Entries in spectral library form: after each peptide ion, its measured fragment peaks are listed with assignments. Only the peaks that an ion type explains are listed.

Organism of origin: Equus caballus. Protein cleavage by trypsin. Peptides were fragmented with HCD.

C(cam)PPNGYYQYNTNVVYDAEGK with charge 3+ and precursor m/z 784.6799
147.113	25% "y(1)"
186.123	30% "y(2)-H2O"
201.087	40% "int AE"
204.134	72% "y(2)"
216.098	37% "int NT"
230.096	26% "a(2)"
292.130	26% "int YQ"
315.166	40% "y(3)-H2O"
333.177	22% "y(3)"
404.217	57% "y(4)"
519.240	48% "y(5)"
529.240	24% "int PPNGY"
672.246	31% "b(6)-NH3"
682.304	92% "y(6)"
689.273	68% "b(6)"
781.372	100% "y(7)"
852.336	34% "b(7)"
880.448	21% "y(8)"
980.396	49% "b(8)"
994.479	22% "y(9)"
1095.533	23% "y(10)"
Estimated probability: 0.99

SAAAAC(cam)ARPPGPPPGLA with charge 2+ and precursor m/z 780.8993
155.081	13% "int PG"
159.076	64% "b(2)"
212.103	17% "b(3)-H2O"
214.119	13% "int AAA"
230.114	90% "b(3)"
283.140	13% "b(4)-H2O"
285.155	30% "int AAAA"
301.152	36% "b(4)"
354.176	39% "b(5)-H2O"
372.189	100% "b(5)"
454.266	52% "y(5)"
551.320	28% "y(6)"
759.354	55% "b(8)"
802.448	63% "y(9)"
958.546	32% "y(10)"
1010.483	39% "b(11)"
1029.585	45% "y(11)"
1189.612	97% "y(12)"
1260.655	61% "y(13)"
Estimated probability: 0.99

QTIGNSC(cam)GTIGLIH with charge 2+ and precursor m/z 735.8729
156.077	100% "y(1)"
171.113	7% "int IG"
202.083	6% "int NS"
202.119	10% "a(2)"
212.103	33% "b(2)-H2O"
213.087	10% "b(2)-NH3"
230.114	22% "b(2)"
259.104	7% "int GNS"
269.161	27% "y(2)"
325.188	9% "b(3)-H2O"
326.173	7% "b(3)-NH3"
439.267	33% "y(4)"
552.352	12% "y(5)"
584.272	12% "b(6)-NH3"
710.422	10% "y(7)"
870.451	8% "y(8)"
957.479	13% "y(9)"
1071.487	13% "b(11)-H2O"
1128.541	13% "y(11)"
1184.571	13% "b(12)-H2O"
1241.632	8% "y(12)"
Estimated probability: 0.99

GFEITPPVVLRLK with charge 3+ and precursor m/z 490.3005
147.113	8% "y(1)"
169.134	18% "int PV-CO"
171.113	20% "int TP-CO"
177.102	100% "a(2)"
197.129	15% "int PV"
199.108	4% "int TP"
205.097	27% "b(2)"
215.139	18% "int IT"
225.122	2% "int EI-H2O"
243.133	6% "int EI"
294.183	2% "int PPV"
334.139	3% "b(3)"
412.790	36% "y(7)++"
461.316	56% "y(8)++"
529.382	11% "y(4)"
628.451	28% "y(5)"
727.519	19% "y(6)"
824.573	67% "y(7)"
921.626	30% "y(8)"
1022.674	7% "y(9)"
Estimated probability: 0.99

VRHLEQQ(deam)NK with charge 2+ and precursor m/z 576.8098
147.113	35% "y(1)"
239.150	55% "b(2)-NH3"
244.128	25% "y(2)-NH3"
256.177	48% "b(2)"
261.156	64% "y(2)"
318.184	15% "b(5)++"
372.188	14% "y(3)-H2O"
376.209	17% "b(3)-NH3"
382.215	26% "b(6)++"
393.237	40% "b(3)"
478.324	39% "a(4)"
506.318	44% "b(4)"
568.298	20% "precursor-NH3++"
607.368	30% "a(5)"
635.363	100% "b(5)"
735.424	15% "a(6)"
763.420	46% "b(6)"
864.471	59% "a(7)"
892.466	50% "b(7)"
1006.501	36% "b(8)"
Estimated probability: 0.95